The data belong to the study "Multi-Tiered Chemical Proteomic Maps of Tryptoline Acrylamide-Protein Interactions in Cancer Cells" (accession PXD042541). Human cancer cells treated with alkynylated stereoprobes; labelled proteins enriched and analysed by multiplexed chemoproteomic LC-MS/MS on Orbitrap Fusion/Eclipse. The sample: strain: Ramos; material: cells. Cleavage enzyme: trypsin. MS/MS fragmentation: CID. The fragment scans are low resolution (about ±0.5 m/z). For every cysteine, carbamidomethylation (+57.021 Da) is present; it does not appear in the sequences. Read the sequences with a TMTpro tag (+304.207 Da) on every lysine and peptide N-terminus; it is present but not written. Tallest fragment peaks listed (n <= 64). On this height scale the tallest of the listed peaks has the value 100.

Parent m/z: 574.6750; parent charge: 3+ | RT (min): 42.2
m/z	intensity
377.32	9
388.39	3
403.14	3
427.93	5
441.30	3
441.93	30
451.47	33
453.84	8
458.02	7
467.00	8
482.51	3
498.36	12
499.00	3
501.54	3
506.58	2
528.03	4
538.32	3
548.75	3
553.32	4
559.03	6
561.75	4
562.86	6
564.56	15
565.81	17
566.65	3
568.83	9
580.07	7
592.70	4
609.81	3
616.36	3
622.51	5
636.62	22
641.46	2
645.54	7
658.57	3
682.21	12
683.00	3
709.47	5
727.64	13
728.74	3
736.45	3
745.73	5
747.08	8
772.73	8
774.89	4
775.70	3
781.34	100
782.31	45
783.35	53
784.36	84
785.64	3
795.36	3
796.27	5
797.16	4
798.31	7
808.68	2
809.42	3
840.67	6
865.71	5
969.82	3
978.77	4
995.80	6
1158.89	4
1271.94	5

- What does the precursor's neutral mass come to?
  Take the m/z, subtract 1.00728, multiply what remains by 3, and you get 1721.003 Da.

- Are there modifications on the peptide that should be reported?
  No modification to report.

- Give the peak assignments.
  - y1 +K, 451.47
- y2 +L, 564.56
- y3 +Y, 727.64
- y4 +I, 840.67
- y5 +E, 969.82
- b3++ +RYE, 377.32
- b4++ +E, 441.93
- b5 +I, 995.80
- b5++, 498.36
- b6 +Y, 1158.89
- b6++, 580.07
- b7 +L, 1271.94
- b7++, 636.62
- parent-H2O+++, 568.83
- y3 13C, 728.74

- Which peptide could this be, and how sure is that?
  RYEEIYLK
Conf.: 99%

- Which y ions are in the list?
  y1, y2, y3, y4 and y5.